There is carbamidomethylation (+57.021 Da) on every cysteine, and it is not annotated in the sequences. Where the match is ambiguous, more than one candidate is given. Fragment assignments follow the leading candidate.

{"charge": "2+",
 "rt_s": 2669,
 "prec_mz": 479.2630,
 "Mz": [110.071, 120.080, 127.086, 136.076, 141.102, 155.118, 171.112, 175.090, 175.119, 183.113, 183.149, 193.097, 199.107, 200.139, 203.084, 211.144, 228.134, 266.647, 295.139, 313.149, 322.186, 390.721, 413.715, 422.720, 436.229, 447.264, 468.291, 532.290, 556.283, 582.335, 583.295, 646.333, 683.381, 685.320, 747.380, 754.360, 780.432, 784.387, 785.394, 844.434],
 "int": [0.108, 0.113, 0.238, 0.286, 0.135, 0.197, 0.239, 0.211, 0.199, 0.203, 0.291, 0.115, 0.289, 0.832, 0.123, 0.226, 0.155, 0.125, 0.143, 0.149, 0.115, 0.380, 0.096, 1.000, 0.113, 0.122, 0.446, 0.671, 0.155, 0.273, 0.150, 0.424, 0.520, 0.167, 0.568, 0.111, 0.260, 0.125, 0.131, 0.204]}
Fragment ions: y1 +R 175.119, y4 +PIM[Oxidation] 532.290, y4^2+ 266.647, y5 +N 646.333, y6 +T 747.380, y7 +P 844.434, y7^2+ 422.720, b2 +LP 211.144, y4-64 468.291, y5-64 582.335, y6-64 683.381, y7-64 780.432, y7-64^2+ 390.721, y7-18^2+ 413.715, a2 183.149, prec-64^2+ 447.264, int PTN-18 295.139, int PTN 313.149
Top hit: LPTNPIM[Oxidation]R
Estimated confidence: 99%
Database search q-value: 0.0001
Precursor neutral mass: 956.511 Da

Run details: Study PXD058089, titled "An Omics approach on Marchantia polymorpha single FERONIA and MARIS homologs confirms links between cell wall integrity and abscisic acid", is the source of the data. The sample was obtained from Marchantia polymorpha. Conditions of this sample: run type: fraction series; material: thallus with rhizoids; pooled conditions: Tak-1, Tak-2, Mpfer-1, Mpmri-1; extract: strong cation exchange fractionation; fraction: SCX fraction 7. enzyme=trypsin. Spectra were acquired by HCD fragmentation; the instrument was Q Exactive Plus.